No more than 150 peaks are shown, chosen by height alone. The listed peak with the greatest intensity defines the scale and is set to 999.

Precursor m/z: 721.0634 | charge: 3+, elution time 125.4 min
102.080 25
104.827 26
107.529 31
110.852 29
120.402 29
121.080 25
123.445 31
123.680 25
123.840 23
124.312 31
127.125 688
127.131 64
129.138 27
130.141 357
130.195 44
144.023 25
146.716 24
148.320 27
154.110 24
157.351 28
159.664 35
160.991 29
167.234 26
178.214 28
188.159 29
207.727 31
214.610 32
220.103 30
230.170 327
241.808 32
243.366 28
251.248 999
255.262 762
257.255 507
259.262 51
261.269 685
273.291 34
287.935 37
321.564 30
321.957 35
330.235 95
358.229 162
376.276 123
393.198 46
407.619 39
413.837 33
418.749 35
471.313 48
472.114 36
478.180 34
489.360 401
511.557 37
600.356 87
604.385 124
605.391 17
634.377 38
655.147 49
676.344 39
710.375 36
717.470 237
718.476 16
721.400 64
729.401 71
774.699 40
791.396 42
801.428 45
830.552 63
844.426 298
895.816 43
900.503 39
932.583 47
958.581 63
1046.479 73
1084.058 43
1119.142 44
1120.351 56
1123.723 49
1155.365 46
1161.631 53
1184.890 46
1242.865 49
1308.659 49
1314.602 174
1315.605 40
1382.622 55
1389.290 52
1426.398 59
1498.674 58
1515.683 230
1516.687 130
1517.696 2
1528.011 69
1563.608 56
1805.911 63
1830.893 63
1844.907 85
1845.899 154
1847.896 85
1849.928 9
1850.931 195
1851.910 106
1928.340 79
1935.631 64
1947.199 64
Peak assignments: 376.28 = y1, 489.36 = y2, 604.39 = y3, 717.47 = y4, 830.55 = y5, 358.23 = b1, 471.31 = b2, 600.36 = b3, 729.40 = b4, 844.43 = b5, 1046.48 = b7, 1314.60 = b9-NH3, 330.24 = a1, 230.17 = tag ion, 127.13 = reporter, 127.13 = reporter, 129.14 = reporter, 130.14 = reporter, 605.39 = y3 M+1, 718.48 = y4 M+1, 1315.61 = b9-NH3 M+1
Putative peptide: (+229.16)-QIEEDSDREILDIK(+229.16)
Match confidence: 99%
Precursor error: +0.2 ppm | Bond coverage: 11 of 13 | Neutral mass: 2160.168 Da | Residues the ladder does not order: S6-D7, R8-E9

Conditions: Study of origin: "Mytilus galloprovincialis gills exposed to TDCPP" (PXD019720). Taxonomy: Mytilus galloprovincialis. Recorded for this sample: run type: fraction series; material: gills; mixed conditions: control, solvent control (acetone) and TDCPP 10 µg/L at 7 and 28 days; extract: high pH reversed-phase peptide fraction; fraction: fraction 1. The enzyme used for digestion was trypsin. The instrument in this experiment was LTQ Orbitrap Elite.